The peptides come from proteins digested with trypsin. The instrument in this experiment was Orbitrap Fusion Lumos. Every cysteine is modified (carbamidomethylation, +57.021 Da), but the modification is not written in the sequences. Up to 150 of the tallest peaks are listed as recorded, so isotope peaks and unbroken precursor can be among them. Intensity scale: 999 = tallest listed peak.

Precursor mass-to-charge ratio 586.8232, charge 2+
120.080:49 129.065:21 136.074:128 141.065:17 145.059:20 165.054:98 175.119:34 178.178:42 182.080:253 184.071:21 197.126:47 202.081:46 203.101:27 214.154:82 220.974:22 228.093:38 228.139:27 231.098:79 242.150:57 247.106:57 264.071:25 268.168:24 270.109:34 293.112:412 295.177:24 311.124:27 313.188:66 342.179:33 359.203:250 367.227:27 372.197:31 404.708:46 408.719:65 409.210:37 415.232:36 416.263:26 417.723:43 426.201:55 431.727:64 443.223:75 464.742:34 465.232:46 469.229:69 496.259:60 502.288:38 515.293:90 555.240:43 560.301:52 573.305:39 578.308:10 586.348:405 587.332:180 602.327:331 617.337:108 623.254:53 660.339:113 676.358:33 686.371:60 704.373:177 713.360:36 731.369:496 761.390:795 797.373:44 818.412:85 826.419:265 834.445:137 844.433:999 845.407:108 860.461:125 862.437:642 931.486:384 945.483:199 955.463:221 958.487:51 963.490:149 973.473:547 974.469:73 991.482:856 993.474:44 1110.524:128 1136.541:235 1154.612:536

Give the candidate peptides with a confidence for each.
  QLAVTSAAQQR	99%

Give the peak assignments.
y1 175.119, a2 214.154, b2 242.150, b3-H2O 295.177, b3 313.188, y7-H2O 2+ 372.197, y5 573.305, p-NH3 2+ 578.308, y6 660.339, y7 761.390, y8 860.461, y9 931.486

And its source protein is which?
Splicing factor 3A subunit 1 (Sf3a1, Q9VEP9), residues 103 to 113.

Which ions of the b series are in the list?
b2 and b3.